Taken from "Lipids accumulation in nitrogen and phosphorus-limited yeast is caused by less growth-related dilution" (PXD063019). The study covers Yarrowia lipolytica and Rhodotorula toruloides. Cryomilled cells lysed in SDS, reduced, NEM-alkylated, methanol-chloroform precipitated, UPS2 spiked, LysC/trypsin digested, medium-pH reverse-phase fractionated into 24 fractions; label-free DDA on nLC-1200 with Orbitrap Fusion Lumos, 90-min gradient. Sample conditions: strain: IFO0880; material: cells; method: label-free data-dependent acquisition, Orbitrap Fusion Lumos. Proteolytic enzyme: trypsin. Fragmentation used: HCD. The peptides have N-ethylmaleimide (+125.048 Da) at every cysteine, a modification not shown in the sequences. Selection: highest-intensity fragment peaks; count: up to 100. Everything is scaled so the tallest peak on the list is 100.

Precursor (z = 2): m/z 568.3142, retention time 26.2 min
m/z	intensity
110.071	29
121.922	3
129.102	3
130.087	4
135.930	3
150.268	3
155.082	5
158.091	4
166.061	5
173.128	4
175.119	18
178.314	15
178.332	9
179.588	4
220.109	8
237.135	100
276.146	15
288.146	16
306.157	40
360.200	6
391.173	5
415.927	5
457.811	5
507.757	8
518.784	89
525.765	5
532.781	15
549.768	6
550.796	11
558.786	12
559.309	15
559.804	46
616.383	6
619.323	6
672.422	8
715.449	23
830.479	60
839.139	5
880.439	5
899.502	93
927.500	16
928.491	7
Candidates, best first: {"VHS(-18.01)DVVLTQR": "90%"}
Monoisotopic mass: 1134.6146 Da
Error: -0.6 ppm
Matched intensity: 73%
Cleavages seen: 7 of 9
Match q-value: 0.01
Order not shown by the fragments: L7-Q9
Fragment annotation: 110.071 Imm-H | 158.091 y1-NH3 | 175.119 y1 | 237.135 b2 | 288.146 b3-H2O | 306.157 b3 | 518.784 y9^2 | 559.309 prec-H2O^2 | 559.804 prec-NH3^2 | 616.383 y5 | 619.323 b6 | 715.449 y6 | 830.479 y7 | 899.502 y8